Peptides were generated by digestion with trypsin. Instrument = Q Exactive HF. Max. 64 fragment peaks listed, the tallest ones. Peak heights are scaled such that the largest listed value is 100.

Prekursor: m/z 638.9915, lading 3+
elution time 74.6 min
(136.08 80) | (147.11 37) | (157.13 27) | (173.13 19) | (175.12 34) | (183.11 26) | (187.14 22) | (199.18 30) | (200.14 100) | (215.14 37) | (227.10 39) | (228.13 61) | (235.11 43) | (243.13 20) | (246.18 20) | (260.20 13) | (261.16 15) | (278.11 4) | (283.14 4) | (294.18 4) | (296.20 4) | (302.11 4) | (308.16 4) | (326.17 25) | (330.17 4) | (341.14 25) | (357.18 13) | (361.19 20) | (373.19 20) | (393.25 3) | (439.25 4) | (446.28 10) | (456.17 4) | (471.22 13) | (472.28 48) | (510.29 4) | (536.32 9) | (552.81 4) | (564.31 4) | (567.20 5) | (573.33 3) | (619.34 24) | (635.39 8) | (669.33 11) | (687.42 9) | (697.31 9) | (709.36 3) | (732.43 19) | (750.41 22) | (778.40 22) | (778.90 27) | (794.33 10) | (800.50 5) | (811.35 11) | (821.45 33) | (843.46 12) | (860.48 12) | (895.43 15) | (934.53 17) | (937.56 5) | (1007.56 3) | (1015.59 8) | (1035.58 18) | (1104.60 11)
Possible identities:
1. NLGADPENPFQIFPEVK: very high
Mods: none
Precursor error: +0.2 ppm
Share of listed intensity explained: 41%
Backbone bonds with an ion: 11 of 16
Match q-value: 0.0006
Labelled peaks:
* 200.14 = a2
* 228.13 = b2
* 472.28 = y4
* 147.11 = y1
* 341.14 = int PEN
* 326.17 = int PEV
* 619.34 = y5
* 373.19 = int PFQ
* 246.18 = y2
* 732.43 = y6
* 471.22 = b5
* 357.18 = int LGAD
* 860.48 = y7
* 843.46 = y7-NH3
* 811.35 = b8
* 1104.60 = y9
* 794.33 = b8-NH3
* 697.31 = b7
* 552.81 = y9^2+
* 308.16 = int PEV-H2O
* 456.17 = int DPEN
* 1007.56 = y8